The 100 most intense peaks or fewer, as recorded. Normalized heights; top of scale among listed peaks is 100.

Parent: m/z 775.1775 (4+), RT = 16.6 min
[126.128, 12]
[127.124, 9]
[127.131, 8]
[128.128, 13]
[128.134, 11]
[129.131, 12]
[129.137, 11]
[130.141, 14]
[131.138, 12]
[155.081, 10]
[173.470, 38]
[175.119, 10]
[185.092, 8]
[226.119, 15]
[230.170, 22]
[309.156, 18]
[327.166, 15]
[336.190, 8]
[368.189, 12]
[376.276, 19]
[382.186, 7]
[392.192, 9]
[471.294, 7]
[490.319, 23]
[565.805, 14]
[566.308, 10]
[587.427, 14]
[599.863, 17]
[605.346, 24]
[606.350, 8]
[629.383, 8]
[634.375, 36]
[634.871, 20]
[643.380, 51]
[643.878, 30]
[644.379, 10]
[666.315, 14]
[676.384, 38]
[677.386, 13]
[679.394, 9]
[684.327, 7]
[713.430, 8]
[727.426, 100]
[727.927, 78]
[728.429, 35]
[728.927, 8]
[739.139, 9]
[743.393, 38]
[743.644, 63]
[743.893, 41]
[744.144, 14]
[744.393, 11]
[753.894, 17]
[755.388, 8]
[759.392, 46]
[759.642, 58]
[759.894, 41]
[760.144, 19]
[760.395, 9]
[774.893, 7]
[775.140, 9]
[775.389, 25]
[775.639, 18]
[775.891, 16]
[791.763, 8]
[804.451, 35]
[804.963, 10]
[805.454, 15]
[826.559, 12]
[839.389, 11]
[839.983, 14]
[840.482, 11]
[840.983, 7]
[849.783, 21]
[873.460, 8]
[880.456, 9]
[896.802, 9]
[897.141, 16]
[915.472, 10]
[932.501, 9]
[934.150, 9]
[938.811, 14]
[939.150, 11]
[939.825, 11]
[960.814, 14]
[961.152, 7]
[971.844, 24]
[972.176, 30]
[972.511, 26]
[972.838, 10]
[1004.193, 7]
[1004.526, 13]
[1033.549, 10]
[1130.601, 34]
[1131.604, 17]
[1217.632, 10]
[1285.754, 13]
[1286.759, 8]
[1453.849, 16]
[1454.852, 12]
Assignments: 376.276: y1; 490.319: y2; 605.346: y3; 676.384: y4; 804.451: y5; 932.501: y6; 1033.549: y7; 1130.601: y8; 565.805: y8++; 1217.632: y9; 587.427: b1; 826.559: b4; 599.863: b8++; 1285.754: b9; 643.380: b9++; 1453.849: b11; 727.426: b11++; 839.983: b14++; 915.472: y6-NH3; 634.375: b9-H2O++; 226.119: APG internal; 309.156: PTQ-H2O internal; 327.166: PTQ internal; 230.170: cleaved tag; 126.128: reporter; 127.124: reporter; 127.131: reporter; 128.128: reporter; 128.134: reporter; 129.131: reporter; 129.137: reporter; 130.141: reporter; 131.138: reporter; 566.308: y8++ isotope; 606.350: y3 isotope; 634.871: b9-H2O++ isotope; 643.878: b9++ isotope; 644.379: b9++ 2nd isotope; 677.386: y4 isotope; 727.927: b11++ isotope; 728.429: b11++ 2nd isotope; 728.927: b11++ 3rd isotope; 805.454: y5 isotope; 840.482: b14++ isotope; 840.983: b14++ 2nd isotope; 1131.604: y8 isotope; 1286.759: b9 isotope; 1454.852: b11 isotope
Top candidate: (tmt)-K(tmt)PAAPSTSSPAPGATTSPTQQADNK(tmt) (confidence 0.99)
Theoretical neutral mass: 3096.6660 Da; Precursor mass error: +4.8 ppm; Protein: Uncharacterized protein (CTHT_0001800, G0RZ59); Residues: 294-318; Taxon: Chaetomium thermophilum; Neutral mass: 3096.681 Da; Residues whose order the peaks leave open: P2-A4, P5-S8, P10-A11, P12-A14

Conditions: The sample was obtained from Thermochaetoides thermophila. Sample conditions: strain: CGMCC 3.17990; material: mycelium; medium: CCM medium; time: 3 days growth; temperature: 30, 50 and 55 °C mixed in one TMT set; fraction: 3. The protease here was trypsin. These are HCD spectra acquired on Q Exactive Plus.